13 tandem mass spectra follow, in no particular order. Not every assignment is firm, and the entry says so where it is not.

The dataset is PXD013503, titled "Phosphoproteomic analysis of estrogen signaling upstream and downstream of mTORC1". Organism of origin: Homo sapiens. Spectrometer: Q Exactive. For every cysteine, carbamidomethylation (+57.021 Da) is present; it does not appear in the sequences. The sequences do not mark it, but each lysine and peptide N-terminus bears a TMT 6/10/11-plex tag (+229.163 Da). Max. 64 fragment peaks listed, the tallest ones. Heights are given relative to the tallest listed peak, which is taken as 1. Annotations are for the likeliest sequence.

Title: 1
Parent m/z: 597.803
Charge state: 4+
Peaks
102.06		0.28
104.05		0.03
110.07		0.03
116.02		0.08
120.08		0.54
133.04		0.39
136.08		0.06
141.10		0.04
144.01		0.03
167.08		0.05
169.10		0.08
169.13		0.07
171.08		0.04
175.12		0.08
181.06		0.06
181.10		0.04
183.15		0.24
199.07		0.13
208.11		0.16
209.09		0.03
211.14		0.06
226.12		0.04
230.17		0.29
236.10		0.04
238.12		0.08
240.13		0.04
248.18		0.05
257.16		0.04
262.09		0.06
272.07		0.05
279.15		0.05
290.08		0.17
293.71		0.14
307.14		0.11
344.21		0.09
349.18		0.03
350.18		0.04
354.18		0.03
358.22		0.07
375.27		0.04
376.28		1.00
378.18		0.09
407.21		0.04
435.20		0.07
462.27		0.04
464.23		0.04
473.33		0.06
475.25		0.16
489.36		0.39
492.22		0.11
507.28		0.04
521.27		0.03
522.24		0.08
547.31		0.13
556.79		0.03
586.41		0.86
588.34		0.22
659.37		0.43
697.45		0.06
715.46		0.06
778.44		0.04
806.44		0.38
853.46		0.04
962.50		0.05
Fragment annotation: -
Best candidate: not identified

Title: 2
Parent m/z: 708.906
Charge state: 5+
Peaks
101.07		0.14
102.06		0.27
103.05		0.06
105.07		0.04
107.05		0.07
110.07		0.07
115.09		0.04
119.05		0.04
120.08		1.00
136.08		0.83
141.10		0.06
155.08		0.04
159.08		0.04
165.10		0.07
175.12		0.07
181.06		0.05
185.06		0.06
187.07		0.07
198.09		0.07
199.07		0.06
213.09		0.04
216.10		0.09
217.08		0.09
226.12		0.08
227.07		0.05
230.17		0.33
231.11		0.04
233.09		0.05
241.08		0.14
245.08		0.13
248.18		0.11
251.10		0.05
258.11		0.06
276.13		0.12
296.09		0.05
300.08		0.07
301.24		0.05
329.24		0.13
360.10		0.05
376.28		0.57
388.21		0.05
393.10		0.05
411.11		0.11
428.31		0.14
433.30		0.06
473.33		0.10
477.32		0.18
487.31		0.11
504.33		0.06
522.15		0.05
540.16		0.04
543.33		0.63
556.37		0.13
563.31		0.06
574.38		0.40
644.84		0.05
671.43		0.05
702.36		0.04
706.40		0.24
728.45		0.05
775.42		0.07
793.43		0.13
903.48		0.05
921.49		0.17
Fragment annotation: -
Best candidate: unidentified

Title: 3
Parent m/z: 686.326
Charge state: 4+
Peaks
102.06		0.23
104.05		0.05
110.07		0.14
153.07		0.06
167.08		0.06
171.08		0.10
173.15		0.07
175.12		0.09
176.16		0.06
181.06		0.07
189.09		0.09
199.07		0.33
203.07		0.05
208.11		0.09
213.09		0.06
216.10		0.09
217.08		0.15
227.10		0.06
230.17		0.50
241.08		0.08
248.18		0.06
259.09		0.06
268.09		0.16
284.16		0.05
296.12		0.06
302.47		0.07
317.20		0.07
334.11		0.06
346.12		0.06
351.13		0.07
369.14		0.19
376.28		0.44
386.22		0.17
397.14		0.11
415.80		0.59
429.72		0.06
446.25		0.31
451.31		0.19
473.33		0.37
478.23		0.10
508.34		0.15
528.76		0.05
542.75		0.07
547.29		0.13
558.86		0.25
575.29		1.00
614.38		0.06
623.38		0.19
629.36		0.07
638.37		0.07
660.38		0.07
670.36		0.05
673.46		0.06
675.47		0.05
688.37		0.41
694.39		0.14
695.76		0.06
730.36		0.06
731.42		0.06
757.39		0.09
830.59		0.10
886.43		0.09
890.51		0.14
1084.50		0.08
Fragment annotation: 376.28 [y1] | 830.59 [y3] | 415.80 [y3++] | 451.31 [y4++] | 508.34 [y5++] | 558.86 [y6++] | 623.38 [y7++] | 731.42 [y9++] | 317.20 [b1] | 446.25 [b2] | 575.29 [b3] | 688.37 [b4] | 614.38 [y7-H2O++] | 670.36 [b4-H2O] | 757.39 [b5-H3PO4] | 886.43 [b6-H3PO4] | 547.29 [a3] | 660.38 [a4] | 189.09 [internal ES-CO] | 199.07 [internal ES-H2O] | 216.10 [internal TN] | 217.08 [internal ES] | 241.08 [internal EE-H2O] | 259.09 [internal EE] | 346.12 [internal ESE] | 102.06 [Imm-E] | 230.17 [intact tag]
Best candidate: SEEIS[Phospho]ES[Phospho]ESEETNAPKK picked at isotope +1
Chance of being right: 75%
Alternatives: SEEISES[Phospho]ES[Phospho]EETNAPKK picked at isotope +1 (15%); SEEIS[Phospho]ESES[Phospho]EETNAPKK picked at isotope +1 (10%)

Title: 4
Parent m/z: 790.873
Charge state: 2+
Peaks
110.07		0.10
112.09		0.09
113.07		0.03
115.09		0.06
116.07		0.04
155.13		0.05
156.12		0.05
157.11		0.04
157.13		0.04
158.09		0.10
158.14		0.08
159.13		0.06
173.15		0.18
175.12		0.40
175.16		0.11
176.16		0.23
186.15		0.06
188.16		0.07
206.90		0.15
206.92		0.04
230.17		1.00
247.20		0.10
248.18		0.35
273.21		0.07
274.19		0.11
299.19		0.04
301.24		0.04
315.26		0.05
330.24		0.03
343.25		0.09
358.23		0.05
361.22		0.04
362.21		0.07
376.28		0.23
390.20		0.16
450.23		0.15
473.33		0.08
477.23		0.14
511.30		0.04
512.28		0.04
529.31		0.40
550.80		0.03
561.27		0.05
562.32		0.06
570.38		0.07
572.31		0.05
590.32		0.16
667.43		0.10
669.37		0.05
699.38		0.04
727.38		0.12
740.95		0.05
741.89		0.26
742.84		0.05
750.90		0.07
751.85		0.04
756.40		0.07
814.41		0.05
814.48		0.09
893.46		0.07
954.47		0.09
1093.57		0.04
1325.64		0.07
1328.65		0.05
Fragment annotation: 175.12 [y1] | 274.19 [y2] | 361.22 [y3] | 529.31 [y5] | 390.20 [b1] | 477.23 [b2] | 590.32 [b3] | 727.38 [b4] | 814.41 [b5] | 157.11 [y1-H2O] | 158.09 [y1-NH3] | 511.30 [y5-H2O] | 512.28 [y5-NH3] | 669.37 [y7-H3PO4] | 756.40 [y8-H3PO4] | 893.46 [y9-H3PO4] | 1093.57 [y11-H3PO4] | 572.31 [b3-H2O] | 954.47 [b7-H3PO4] | 362.21 [a1] | 562.32 [a3] | 699.38 [a4] | 741.89 [p-H3PO4++] | 110.07 [Imm-H] | 112.09 [Imm-R-NH3] | 230.17 [intact tag]
Best candidate: CSLHSAS[Phospho]PASVR
Chance of being right: 99%
Alternatives: -
PTMs: phosphorylation on S7; Share of listed intensity explained: 54%; Order not fixed by the main ion series: A6-S7, P8-A9

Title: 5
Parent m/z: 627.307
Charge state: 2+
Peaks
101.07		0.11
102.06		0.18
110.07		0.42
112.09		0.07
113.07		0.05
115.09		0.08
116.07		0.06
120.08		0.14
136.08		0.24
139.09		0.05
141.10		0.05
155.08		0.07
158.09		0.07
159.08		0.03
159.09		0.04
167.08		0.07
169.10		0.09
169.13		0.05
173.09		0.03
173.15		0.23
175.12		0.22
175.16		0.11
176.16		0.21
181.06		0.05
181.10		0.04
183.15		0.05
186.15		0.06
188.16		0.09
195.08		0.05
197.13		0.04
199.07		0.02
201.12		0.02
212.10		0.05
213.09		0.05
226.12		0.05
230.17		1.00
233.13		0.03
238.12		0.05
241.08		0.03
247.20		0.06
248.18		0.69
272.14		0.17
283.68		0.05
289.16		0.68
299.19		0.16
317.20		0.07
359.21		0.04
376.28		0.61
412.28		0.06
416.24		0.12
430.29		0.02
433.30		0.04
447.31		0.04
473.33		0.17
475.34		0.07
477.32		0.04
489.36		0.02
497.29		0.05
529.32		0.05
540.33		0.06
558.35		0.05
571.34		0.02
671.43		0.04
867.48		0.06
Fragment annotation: -
Best candidate: none found

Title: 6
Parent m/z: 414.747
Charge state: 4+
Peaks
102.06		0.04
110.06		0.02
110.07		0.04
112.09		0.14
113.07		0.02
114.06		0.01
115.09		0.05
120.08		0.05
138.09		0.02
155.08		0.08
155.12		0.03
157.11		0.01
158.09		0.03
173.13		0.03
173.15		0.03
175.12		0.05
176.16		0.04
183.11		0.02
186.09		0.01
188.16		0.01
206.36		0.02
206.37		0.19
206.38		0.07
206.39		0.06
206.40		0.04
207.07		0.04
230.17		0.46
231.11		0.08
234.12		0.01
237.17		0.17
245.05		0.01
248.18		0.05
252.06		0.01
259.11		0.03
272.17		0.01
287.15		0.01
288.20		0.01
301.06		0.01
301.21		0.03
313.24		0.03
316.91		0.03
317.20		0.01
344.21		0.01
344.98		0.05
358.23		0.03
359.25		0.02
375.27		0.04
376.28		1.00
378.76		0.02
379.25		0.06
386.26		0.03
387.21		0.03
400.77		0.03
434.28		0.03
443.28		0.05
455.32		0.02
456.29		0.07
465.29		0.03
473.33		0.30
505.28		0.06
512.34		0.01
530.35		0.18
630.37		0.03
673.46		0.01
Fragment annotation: 376.28 [y1] | 473.33 [y2] | 237.17 [y2++] | 530.35 [y3] | 359.25 [y1-NH3] | 455.32 [y2-H2O] | 456.29 [y2-NH3] | 512.34 [y3-H2O] | 386.26 [b3-H3PO4++] | 155.08 [internal GP] | 112.09 [Imm-R-NH3] | 230.17 [intact tag]
Best candidate: T[Phospho]TKTRGPK
Chance of being right: 70%
Alternatives: TT[Phospho]KTRGPK (15%)

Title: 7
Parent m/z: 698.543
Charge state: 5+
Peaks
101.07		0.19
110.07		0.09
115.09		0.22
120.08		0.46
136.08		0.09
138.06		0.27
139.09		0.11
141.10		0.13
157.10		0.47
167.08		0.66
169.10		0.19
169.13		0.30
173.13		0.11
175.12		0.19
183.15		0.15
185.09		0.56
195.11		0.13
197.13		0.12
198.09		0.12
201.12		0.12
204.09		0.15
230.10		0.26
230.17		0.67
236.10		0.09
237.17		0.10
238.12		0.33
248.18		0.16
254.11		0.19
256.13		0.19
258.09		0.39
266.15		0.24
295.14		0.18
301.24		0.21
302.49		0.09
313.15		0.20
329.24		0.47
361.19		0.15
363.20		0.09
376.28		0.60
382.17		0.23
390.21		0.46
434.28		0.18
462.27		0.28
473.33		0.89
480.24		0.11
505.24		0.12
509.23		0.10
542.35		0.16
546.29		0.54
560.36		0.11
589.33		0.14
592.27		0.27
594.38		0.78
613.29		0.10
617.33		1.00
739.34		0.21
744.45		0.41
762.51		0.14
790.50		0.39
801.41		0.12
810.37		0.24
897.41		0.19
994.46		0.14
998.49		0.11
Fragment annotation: -
Best candidate: unknown

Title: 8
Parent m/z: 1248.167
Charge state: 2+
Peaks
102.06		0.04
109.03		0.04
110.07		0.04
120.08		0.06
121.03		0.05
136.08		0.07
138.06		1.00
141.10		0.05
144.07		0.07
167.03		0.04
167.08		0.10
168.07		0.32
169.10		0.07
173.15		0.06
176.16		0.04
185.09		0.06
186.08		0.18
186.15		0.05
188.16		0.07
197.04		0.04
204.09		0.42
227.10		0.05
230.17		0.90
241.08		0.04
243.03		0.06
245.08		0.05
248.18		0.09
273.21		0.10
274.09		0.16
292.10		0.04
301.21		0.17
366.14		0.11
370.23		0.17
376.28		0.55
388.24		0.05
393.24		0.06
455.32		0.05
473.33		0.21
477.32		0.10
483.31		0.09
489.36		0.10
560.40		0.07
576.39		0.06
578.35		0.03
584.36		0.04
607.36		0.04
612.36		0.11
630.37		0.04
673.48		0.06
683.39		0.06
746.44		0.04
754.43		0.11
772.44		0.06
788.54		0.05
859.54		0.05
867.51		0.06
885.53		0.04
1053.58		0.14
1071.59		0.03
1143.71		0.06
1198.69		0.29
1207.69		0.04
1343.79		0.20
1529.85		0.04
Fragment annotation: 376.28 [y1] | 489.36 [y2] | 560.40 [y3] | 673.48 [y4] | 859.54 [y6] | 1143.71 [y8] | 1343.79 [y10] | 1529.85 [y12] | 301.21 [b1] | 370.23 [b2-H3PO4] | 483.31 [b3-H3PO4] | 612.36 [b4-H3PO4] | 683.39 [b5-H3PO4] | 754.43 [b6-H3PO4] | 867.51 [b7-H3PO4] | 1053.58 [b9-H3PO4] | 273.21 [a1] | 1198.69 [p-H3PO4++] | 102.06 [Imm-E] | 230.17 [intact tag]
Best candidate: AS[Phospho]LEAAIADAEQRGELAIK picked at isotope +1
Chance of being right: 99%
Alternatives: -
PTMs: phosphorylation on S2; Share of listed intensity explained: 43%; Order not fixed by the main ion series: S2-I7, A8-D9, A10-E11, Q12-R13, G14-E15

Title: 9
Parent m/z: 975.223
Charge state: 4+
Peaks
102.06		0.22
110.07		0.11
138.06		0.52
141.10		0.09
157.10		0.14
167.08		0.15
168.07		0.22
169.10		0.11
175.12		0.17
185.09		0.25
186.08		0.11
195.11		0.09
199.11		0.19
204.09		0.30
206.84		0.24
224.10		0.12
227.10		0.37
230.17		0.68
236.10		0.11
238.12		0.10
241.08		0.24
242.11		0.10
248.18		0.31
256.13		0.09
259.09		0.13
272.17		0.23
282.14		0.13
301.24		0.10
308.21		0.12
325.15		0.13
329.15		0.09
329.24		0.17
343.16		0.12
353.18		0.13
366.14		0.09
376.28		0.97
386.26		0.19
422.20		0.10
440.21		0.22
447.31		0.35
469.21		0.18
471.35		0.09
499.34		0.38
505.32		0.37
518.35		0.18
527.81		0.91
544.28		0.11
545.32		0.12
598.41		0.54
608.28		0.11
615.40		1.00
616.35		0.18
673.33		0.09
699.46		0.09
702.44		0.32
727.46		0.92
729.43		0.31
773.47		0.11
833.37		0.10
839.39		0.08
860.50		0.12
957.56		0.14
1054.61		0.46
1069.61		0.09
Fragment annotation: -
Best candidate: none found

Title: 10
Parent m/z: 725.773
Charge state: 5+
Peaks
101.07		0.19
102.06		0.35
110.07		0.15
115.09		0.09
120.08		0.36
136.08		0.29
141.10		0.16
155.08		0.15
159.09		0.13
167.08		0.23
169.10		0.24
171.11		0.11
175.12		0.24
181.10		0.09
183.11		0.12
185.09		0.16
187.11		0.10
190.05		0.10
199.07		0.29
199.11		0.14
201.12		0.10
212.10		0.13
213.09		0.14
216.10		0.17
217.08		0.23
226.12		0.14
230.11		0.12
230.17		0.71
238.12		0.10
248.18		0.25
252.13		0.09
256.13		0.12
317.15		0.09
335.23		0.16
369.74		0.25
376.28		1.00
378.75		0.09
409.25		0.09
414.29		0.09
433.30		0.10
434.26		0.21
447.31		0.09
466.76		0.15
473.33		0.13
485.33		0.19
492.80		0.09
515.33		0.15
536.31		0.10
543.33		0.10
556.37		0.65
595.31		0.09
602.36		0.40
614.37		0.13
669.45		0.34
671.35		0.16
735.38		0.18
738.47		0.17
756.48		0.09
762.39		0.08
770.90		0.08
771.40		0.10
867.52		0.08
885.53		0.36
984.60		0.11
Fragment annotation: -
Best candidate: no confident match

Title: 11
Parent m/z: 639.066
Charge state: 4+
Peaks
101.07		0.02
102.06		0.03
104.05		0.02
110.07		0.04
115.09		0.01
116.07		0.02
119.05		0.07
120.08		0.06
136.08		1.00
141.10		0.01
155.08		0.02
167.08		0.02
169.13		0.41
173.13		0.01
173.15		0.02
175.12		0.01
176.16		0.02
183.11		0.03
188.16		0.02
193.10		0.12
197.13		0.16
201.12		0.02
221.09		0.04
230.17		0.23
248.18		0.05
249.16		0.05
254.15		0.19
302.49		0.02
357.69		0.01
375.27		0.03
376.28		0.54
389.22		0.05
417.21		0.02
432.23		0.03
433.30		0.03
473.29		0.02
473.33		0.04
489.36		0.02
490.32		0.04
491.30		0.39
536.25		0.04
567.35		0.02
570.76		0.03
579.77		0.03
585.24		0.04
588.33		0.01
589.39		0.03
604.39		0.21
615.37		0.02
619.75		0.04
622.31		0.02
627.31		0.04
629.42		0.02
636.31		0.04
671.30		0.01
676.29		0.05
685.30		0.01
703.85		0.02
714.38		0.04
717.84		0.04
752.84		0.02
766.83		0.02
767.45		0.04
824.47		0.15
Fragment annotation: -
Best candidate: unidentified

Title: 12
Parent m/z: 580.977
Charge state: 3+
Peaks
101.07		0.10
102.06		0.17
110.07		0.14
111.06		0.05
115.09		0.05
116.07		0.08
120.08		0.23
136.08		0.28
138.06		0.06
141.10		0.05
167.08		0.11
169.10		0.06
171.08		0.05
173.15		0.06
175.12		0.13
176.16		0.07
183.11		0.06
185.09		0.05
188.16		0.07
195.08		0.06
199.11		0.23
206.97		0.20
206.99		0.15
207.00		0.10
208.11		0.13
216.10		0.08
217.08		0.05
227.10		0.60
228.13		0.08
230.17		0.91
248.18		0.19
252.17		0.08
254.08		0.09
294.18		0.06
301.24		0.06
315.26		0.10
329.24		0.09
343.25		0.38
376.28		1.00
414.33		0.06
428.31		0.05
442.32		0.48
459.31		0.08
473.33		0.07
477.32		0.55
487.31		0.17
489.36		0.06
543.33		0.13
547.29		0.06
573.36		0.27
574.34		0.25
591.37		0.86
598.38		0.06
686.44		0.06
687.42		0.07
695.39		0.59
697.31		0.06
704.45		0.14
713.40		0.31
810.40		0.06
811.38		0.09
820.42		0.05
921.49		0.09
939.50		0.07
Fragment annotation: 376.28 [y1] | 477.32 [y2] | 591.37 [y3] | 704.45 [y4] | 343.25 [b1] | 442.32 [b2] | 811.38 [b5] | 459.31 [y2-H2O] | 573.36 [y3-H2O] | 574.34 [y3-NH3] | 686.44 [y4-H2O] | 687.42 [y4-NH3] | 598.38 [b4-H3PO4] | 713.40 [b5-H3PO4] | 939.50 [b7-H3PO4] | 315.26 [a1] | 414.33 [a2] | 199.11 [internal PE-CO] | 216.10 [internal NT] | 227.10 [internal PE] | 228.13 [internal IN] | 102.06 [Imm-E] | 230.17 [intact tag]
Best candidate: LVSS[Phospho]DPEINTK
Chance of being right: 65%
Alternatives: LVS[Phospho]SDPEINTK (35%)

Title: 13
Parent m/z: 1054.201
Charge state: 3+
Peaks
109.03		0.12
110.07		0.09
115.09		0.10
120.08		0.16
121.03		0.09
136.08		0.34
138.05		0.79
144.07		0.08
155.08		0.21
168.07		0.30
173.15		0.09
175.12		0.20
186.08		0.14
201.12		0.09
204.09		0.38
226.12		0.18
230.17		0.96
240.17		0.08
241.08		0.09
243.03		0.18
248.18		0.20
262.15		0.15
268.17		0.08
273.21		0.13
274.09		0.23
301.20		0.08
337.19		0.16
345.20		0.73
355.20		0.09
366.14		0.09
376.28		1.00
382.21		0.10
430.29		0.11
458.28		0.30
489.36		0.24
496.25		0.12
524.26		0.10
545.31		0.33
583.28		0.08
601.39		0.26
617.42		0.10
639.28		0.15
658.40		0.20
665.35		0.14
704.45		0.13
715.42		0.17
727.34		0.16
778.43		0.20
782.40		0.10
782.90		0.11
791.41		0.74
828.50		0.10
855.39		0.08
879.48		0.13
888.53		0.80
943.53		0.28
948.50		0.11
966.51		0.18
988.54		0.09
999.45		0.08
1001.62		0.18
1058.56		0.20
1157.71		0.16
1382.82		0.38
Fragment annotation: -
Best candidate: unknown